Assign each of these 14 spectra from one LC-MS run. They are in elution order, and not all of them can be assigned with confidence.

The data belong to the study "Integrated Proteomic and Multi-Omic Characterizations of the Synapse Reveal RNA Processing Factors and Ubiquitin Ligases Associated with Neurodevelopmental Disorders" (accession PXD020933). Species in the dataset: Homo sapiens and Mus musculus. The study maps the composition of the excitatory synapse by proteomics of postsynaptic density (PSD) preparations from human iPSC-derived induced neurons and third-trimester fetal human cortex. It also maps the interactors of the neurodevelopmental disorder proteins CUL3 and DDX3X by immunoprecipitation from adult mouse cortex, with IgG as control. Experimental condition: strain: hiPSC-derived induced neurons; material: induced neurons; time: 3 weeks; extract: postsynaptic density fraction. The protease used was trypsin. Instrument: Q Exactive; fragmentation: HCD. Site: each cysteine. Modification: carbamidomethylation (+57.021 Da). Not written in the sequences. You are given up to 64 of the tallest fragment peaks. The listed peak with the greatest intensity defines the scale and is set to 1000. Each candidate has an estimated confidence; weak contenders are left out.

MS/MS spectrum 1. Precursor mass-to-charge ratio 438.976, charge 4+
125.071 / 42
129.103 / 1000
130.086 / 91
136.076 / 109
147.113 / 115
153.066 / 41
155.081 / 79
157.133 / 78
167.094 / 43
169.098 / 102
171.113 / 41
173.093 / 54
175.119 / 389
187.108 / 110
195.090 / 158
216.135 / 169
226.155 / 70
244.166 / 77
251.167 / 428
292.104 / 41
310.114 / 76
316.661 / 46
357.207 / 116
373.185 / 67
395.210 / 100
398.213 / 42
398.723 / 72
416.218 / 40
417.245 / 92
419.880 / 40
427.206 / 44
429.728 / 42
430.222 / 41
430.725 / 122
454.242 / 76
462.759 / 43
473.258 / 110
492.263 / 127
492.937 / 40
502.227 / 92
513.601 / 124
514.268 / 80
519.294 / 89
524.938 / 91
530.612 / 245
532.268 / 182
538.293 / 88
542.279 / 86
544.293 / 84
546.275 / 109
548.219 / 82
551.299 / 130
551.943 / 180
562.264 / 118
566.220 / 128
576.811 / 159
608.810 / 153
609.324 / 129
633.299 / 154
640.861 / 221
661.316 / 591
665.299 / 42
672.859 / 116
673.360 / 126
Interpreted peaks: 175.12 [y1], 187.11 [a2], 251.17 [y4 2+], 310.11 [int(DGH)], 357.21 [y6 2+], 398.72 [y7-CH4SO 2+], 430.73 [y7 2+], 513.60 [y13 3+], 519.29 [y9-CH4SO 2+], 551.30 [y9 2+], 551.94 [y14 3+], 576.81 [y10-CH4SO 2+], 608.81 [y10 2+], 640.86 [y11-CH4SO 2+], 672.86 [y11 2+], 673.36 [y11 2+ isotope]
Proposed peptides: {"VDGHKDIQM(ox)PDGIRR": "99%"}

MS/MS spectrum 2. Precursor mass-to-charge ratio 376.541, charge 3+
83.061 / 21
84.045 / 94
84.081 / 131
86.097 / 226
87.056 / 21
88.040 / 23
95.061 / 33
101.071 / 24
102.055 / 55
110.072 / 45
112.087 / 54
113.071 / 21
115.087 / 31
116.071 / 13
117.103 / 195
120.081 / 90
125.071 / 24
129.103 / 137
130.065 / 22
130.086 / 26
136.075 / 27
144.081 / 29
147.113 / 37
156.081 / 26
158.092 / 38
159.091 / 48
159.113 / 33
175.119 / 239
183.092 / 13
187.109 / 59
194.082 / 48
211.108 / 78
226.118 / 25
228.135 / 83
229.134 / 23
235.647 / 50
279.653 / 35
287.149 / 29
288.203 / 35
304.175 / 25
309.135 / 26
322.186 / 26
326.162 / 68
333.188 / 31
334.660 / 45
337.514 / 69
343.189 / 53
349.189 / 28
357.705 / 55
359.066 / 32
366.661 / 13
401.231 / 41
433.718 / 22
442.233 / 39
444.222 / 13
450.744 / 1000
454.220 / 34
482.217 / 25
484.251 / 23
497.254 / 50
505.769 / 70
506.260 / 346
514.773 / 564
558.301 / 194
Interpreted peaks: 84.05 [imm(Q-NH3)], 101.07 [imm(Q)], 112.09 [imm(R-NH3)], 158.09 [y1-NH3], 159.09 [imm(W)], 175.12 [y1], 211.11 [b2-NH3], 226.12 [int(PQ)], 228.14 [b2], 279.65 [y5 2+], 333.19 [y3], 343.19 [int(WR)], 349.19 [y6-NH3 2+], 357.71 [y6 2+], 442.23 [y7-NH3 2+], 444.22 [y4-NH3], 450.74 [y7 2+], 505.77 [y8-H2O 2+], 506.26 [y8-NH3 2+], 514.77 [y8 2+], 558.30 [y5]
Proposed peptides: {"VQWRPQGTR": "99%"}

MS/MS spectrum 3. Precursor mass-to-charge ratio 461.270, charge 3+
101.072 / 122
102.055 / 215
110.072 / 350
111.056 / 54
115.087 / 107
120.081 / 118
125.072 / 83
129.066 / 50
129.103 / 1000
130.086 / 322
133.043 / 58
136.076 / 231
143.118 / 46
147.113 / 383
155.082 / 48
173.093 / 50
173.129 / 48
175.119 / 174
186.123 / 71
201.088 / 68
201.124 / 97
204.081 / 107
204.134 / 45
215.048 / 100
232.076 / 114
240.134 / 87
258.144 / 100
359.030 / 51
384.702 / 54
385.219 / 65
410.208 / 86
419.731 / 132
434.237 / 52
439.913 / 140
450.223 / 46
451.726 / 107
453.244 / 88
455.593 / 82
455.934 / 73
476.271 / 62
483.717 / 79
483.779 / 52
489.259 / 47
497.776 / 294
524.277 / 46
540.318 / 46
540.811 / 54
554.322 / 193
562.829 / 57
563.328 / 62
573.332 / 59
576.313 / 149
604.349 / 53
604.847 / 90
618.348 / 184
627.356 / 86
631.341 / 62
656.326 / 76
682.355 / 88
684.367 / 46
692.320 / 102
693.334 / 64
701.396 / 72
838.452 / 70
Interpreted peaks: 101.07 [imm(Q)], 120.08 [imm(F)], 129.10 [y1-H2O], 130.09 [y1-NH3], 143.12 [a2], 147.11 [y1], 240.13 [b3-H2O], 258.14 [b3], 419.73 [b8 2+], 455.59 [parent-NH3 3+], 476.27 [b9 2+], 554.32 [b10 2+], 562.83 [y9 2+], 563.33 [y9 2+ isotope], 618.35 [b11 2+], 838.45 [b8]
Proposed peptides: {"GLSFFKSALRQK": "90%"}

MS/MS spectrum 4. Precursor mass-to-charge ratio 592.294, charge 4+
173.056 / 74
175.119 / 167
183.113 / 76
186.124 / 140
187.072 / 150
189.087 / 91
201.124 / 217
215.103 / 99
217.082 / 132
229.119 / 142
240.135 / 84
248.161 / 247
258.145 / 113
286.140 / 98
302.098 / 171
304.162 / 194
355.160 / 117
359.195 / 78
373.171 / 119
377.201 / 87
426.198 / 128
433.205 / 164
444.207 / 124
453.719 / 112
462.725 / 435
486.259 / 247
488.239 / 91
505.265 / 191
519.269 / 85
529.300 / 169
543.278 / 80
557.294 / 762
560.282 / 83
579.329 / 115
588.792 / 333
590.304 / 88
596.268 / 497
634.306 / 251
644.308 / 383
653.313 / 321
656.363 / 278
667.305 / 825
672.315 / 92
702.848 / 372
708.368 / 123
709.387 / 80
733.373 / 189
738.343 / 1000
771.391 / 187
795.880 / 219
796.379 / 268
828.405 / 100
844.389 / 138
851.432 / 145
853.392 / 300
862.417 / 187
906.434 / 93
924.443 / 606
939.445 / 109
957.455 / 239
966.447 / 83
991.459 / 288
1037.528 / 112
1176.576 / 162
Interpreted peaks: 175.12 [y1], 519.27 [y4], 733.37 [y13 2+], 862.42 [y15 2+], 924.44 [b16 2+]
Proposed peptides: {"(ac)-M(ox)PRLSEEASQALIEAYVNMR": "45%"}
Further peaks fit a co-eluting peptide: KHEAIETDIAAYEER/3 at m/z 592.29, with 304.16 [y2], 433.21 [y3], 596.27 [y4], 667.31 [y5], 708.37 [b6], 738.34 [y6], 966.45 [y8], 1037.53 [b9]

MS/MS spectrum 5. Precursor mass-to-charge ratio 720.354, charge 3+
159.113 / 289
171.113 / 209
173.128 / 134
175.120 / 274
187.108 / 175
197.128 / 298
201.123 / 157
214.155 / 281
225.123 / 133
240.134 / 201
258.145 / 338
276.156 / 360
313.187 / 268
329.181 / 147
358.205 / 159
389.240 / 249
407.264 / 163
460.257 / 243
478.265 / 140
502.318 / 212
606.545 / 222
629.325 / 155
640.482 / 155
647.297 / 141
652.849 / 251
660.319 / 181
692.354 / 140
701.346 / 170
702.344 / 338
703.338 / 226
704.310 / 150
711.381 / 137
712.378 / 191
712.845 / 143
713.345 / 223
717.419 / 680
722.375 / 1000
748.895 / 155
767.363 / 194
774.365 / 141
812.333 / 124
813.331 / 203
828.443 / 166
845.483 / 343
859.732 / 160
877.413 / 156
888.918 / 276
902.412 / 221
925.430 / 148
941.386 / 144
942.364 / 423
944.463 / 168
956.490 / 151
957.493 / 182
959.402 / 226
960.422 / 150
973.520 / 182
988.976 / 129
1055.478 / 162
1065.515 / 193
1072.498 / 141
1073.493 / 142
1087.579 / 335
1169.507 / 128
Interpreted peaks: 214.16 [a2], 225.12 [b2-NH3], 258.15 [y2-H2O], 276.16 [y2], 329.18 [a3], 389.24 [y3], 478.27 [y8-H2O 2+], 502.32 [y4], 717.42 [y6], 812.33 [b7-H2O], 813.33 [b7-NH3], 828.44 [y7-NH3], 845.48 [y7], 877.41 [b15-NH3 2+], 941.39 [b8-H2O], 942.36 [b8-NH3], 956.49 [y8-NH3], 957.49 [y8-NH3 isotope], 959.40 [b8], 973.52 [y8], 1072.50 [b9], 1073.49 [b9 isotope], 1087.58 [y9], 1169.51 [b10-NH3]
Proposed peptides: {"QLDDKDDEINQQSQLIEK": "90%"}

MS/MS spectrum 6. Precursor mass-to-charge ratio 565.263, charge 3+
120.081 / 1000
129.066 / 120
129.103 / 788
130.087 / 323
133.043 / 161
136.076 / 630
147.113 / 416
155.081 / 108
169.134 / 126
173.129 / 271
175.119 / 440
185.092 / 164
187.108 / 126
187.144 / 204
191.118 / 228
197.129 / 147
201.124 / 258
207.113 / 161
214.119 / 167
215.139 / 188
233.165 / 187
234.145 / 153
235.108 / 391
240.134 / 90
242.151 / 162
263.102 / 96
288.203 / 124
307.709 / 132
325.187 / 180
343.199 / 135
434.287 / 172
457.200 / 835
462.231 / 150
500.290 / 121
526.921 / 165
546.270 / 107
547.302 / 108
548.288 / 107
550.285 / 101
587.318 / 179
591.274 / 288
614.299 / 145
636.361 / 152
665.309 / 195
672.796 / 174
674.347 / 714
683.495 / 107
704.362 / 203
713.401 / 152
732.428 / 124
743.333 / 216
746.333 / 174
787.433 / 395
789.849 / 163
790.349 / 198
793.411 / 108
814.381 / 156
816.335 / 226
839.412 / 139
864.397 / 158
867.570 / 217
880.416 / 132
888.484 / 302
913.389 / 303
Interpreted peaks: 120.08 [imm(F)], 136.08 [imm(Y)], 175.12 [y1], 187.11 [a2], 526.92 [y11 3+], 614.30 [y4], 743.33 [y5], 814.38 [b6]
Proposed peptides: {"DVREWQHEEFYR": "90%"}

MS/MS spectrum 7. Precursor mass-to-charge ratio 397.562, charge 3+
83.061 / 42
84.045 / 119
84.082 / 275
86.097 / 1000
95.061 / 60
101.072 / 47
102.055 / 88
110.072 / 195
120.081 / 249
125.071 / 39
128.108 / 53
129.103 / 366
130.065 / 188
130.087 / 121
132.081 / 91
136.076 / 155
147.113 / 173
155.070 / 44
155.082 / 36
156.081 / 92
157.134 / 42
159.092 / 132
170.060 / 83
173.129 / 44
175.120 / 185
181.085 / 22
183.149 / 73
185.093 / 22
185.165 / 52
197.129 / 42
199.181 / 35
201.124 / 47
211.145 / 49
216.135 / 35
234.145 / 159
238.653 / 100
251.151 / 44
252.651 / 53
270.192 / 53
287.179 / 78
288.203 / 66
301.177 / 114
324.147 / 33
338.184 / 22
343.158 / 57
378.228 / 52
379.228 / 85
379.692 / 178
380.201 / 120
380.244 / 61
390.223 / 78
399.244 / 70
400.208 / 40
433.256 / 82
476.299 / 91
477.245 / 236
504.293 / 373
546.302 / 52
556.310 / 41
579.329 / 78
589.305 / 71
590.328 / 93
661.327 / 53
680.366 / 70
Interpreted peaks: 84.08 [imm(K-NH3)], 86.10 [imm(L/I)], 129.10 [y1-H2O], 130.09 [y1-NH3], 136.08 [imm(Y)], 147.11 [y1], 159.09 [imm(W)], 216.14 [y2-H2O], 234.15 [y2], 252.65 [b4 2+], 270.19 [b2], 301.18 [b5 2+], 433.26 [b3], 476.30 [a4], 477.25 [y4], 504.29 [b4], 590.33 [y5]
Proposed peptides: {"LRYAPLGWSK": "99%"}

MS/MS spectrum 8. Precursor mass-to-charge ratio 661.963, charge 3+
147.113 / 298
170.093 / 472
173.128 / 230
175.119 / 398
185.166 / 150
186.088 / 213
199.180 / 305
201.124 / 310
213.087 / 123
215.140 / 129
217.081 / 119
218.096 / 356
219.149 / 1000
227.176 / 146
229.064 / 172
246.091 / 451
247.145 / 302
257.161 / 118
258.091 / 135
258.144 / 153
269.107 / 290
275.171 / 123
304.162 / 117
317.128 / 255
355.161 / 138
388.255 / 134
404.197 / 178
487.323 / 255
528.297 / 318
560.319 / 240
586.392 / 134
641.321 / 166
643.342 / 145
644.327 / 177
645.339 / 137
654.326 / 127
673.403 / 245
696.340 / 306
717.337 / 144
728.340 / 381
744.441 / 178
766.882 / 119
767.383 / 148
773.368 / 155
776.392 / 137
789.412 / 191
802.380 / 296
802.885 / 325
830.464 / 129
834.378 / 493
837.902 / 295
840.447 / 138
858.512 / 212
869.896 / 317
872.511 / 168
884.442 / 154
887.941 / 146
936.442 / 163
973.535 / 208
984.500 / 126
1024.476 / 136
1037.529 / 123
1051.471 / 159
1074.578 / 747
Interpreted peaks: 147.11 [y1], 218.10 [a2], 229.06 [b2-NH3], 246.09 [b2], 257.16 [y2-H2O], 258.14 [y2-NH3], 275.17 [y2], 317.13 [b3], 696.34 [y11-CH4SO 2+], 728.34 [y11 2+], 802.38 [y13-CH4SO 2+], 802.89 [y13-CH4SO 2+ isotope], 834.38 [y13 2+], 837.90 [y14-CH4SO 2+], 869.90 [y14 2+]
Proposed peptides: {"NMAPDLRQDFNM(ox)MEQK": "60%", "NMAPDLRQDFNMM(ox)EQK": "30%"}

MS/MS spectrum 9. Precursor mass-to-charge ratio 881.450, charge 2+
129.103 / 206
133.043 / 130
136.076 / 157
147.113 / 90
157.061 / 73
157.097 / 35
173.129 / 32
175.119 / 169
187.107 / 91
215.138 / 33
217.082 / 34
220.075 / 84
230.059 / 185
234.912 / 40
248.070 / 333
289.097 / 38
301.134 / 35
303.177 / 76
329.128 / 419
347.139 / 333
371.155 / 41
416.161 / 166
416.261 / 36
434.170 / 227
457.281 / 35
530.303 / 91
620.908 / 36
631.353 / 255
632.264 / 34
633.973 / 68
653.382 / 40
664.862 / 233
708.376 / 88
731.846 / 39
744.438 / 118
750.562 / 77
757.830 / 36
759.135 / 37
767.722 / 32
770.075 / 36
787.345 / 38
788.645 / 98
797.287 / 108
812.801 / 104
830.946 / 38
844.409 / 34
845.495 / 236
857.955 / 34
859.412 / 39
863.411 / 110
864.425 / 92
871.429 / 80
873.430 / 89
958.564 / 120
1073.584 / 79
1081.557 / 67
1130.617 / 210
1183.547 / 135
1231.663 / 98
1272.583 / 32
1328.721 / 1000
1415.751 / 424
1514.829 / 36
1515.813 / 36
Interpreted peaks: 133.04 [a1], 175.12 [y1], 187.11 [int(SV)], 215.14 [int(LT)], 220.08 [a2], 230.06 [b2-H2O], 248.07 [b2], 303.18 [y2], 329.13 [b3-H2O], 347.14 [b3], 371.16 [int(PTGD)], 416.16 [b4-H2O], 416.26 [y3], 434.17 [b4], 530.30 [y4], 631.35 [y5], 632.26 [b6], 664.86 [y12 2+], 708.38 [y13 2+], 744.44 [y6], 958.56 [y8], 1130.62 [y10], 1231.66 [y11], 1328.72 [y12], 1415.75 [y13], 1514.83 [y14]
Proposed peptides: {"CSVSPTGDLTITNIQR": "90%"}

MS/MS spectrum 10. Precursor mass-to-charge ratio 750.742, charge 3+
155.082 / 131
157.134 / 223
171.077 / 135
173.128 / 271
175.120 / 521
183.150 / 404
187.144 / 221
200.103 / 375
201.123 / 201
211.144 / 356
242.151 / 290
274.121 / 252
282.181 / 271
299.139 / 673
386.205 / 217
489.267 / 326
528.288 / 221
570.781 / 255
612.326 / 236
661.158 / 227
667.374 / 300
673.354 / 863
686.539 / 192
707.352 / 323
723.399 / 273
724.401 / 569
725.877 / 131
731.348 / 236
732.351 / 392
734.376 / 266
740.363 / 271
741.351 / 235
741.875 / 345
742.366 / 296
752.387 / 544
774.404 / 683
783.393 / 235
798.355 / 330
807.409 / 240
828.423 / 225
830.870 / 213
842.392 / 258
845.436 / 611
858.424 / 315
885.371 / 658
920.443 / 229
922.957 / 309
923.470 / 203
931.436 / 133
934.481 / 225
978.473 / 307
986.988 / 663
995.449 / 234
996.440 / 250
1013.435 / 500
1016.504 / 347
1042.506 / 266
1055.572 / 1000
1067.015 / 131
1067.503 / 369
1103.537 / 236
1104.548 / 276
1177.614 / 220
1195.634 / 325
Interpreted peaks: 242.15 [int(ALG)], 282.18 [int(PAL)], 386.21 [b4], 489.27 [y5], 528.29 [y11 2+], 667.37 [b7], 673.35 [y7], 724.40 [b8], 774.40 [y8], 828.42 [y9-NH3], 845.44 [y9], 1055.57 [y11], 1177.61 [b13-H2O], 1195.63 [b13]
Proposed peptides: {"KDAAPALGPLSSSPLATPSPSGTK": "90%"}

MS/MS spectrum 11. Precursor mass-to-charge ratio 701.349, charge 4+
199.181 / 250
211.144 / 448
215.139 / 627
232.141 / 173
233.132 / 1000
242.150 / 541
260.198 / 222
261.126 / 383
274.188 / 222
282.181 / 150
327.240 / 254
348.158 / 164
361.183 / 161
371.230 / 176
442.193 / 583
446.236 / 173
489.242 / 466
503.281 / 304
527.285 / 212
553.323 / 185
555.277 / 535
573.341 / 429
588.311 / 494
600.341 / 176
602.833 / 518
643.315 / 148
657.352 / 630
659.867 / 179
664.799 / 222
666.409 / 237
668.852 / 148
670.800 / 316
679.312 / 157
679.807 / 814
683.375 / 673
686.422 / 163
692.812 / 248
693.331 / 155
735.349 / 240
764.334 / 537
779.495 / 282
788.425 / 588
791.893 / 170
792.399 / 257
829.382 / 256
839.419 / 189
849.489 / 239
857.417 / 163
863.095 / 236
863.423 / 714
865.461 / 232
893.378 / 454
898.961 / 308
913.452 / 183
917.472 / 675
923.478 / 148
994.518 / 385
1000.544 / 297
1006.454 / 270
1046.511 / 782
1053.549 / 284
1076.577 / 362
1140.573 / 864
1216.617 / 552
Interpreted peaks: 215.14 [b2], 446.24 [y4], 643.32 [y6-CH4SO], 764.33 [y7], 829.38 [b22 3+], 863.42 [y23 3+], 893.38 [y8], 898.96 [b16 2+], 913.45 [y17-H2O 2+], 1006.45 [y9], 1216.62 [y11]
Proposed peptides: {"TILSDDWKDAKTDPPIIEGNM(ox)EAAR": "90%"}
Further peaks fit a co-eluting peptide: ALGLEESLVQEGR/2 at m/z 700.88, with 232.14 [y2], 242.15 [b3], 361.18 [y3], 489.24 [y4], 588.31 [y5], 788.43 [y7], 917.47 [y8], 1046.51 [y9]

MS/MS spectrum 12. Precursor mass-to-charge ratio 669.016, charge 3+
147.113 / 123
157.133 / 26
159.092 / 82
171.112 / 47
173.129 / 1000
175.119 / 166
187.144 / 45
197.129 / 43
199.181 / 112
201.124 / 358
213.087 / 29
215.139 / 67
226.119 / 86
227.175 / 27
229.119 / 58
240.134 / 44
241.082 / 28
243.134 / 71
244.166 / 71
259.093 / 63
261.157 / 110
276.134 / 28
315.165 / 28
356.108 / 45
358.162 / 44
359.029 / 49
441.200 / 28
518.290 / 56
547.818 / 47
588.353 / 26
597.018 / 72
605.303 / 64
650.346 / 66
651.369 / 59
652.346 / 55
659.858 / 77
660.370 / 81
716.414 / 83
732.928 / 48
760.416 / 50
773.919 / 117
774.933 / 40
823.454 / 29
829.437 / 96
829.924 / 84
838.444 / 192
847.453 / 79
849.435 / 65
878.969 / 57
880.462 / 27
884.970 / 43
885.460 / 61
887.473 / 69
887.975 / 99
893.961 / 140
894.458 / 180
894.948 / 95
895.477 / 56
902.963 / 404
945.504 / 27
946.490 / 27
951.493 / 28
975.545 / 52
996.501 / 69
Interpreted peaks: 147.11 [y1], 173.13 [a2], 187.14 [int(TL-CO)], 197.13 [int(TL-H2O)], 201.12 [b2], 215.14 [int(TL)], 229.12 [int(DL)], 241.08 [int(EE-H2O)], 243.13 [int(LE)], 259.09 [int(EE)], 261.16 [y2], 315.17 [y5-H2O 2+], 358.16 [int(EDL)], 441.20 [b4-H2O], 518.29 [y4], 659.86 [y11 2+], 716.41 [y12 2+], 760.42 [y6], 773.92 [y13 2+], 829.44 [y7-H2O], 829.92 [y14-NH3 2+], 838.44 [y14 2+], 847.45 [y7], 893.96 [y15-H2O 2+], 894.46 [y15-NH3 2+], 902.96 [y15 2+], 975.55 [y8]
Proposed peptides: {"SLEEDLETLKSLEKENK": "99%"}

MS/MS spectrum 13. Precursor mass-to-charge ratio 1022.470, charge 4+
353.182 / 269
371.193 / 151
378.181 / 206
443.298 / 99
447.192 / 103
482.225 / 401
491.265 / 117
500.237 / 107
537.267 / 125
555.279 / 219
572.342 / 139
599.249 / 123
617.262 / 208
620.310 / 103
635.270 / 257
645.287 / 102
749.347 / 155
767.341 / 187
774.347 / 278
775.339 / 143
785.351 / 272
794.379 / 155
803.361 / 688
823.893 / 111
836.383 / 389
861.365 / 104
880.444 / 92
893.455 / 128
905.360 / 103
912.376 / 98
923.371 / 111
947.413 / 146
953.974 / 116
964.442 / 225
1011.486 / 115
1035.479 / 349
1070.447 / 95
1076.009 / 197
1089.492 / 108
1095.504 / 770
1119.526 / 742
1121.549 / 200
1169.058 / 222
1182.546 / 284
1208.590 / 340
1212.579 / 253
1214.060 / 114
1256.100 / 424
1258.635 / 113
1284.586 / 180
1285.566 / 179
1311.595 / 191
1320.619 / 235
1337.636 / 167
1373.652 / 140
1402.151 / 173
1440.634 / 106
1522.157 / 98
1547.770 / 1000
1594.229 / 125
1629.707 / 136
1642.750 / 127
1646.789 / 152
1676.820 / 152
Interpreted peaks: 353.18 [int(APPS)], 371.19 [y7-NH3 2+], 443.30 [y4], 447.19 [b4], 482.23 [int(PPSAE)], 555.28 [int(PTSTPA)], 572.34 [y5], 617.26 [b6-H2O], 635.27 [b6], 645.29 [int(PPSAEY)], 785.35 [b8-H2O], 803.36 [b8], 823.89 [y15 2+], 880.44 [y16 2+], 953.97 [y17 2+], 1011.49 [y18 2+], 1076.01 [y19 2+], 1095.50 [y30 3+], 1119.53 [y20 2+], 1169.06 [y21 2+], 1212.58 [y22 2+], 1256.10 [y23 2+], 1258.64 [y11], 1284.59 [b13], 1311.60 [y24-H2O 2+], 1320.62 [y24 2+], 1373.65 [y12], 1402.15 [y25 2+], 1594.23 [y29 2+], 1642.75 [y30 2+], 1646.79 [y15]
Proposed peptides: {"TM(ox)PTSTPAPPSAEYESSVSEDFLSSVDEENKADEAKPK": "99%"}

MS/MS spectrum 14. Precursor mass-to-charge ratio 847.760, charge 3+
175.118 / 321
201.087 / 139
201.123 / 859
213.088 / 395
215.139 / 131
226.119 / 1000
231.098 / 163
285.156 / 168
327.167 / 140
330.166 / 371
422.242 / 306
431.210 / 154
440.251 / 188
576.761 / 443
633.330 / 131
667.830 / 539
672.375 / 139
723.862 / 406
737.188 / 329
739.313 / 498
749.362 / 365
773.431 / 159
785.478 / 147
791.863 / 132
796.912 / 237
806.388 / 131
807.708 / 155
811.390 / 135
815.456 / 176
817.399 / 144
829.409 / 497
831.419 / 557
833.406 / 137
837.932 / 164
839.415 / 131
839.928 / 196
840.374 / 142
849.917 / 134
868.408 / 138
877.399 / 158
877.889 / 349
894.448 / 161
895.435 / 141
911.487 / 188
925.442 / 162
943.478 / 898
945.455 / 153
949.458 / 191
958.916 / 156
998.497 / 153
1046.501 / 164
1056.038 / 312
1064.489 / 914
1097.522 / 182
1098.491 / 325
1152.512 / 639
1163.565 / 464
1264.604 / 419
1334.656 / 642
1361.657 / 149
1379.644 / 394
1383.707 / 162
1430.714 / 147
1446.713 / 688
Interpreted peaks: 201.12 [b2], 327.17 [int(TPQ)], 330.17 [b3], 422.24 [y3], 431.21 [b4], 440.25 [int(PAASL)], 672.38 [y5], 723.86 [y12 2+], 773.43 [y6], 806.39 [b8-H2O], 895.44 [b9], 943.48 [y17 2+], 998.50 [y18-H2O 2+], 1056.04 [y19 2+], 1446.71 [y12]
Proposed peptides: {"SLETPQPAASLPDNTM(ox)VTHLFQK": "90%"}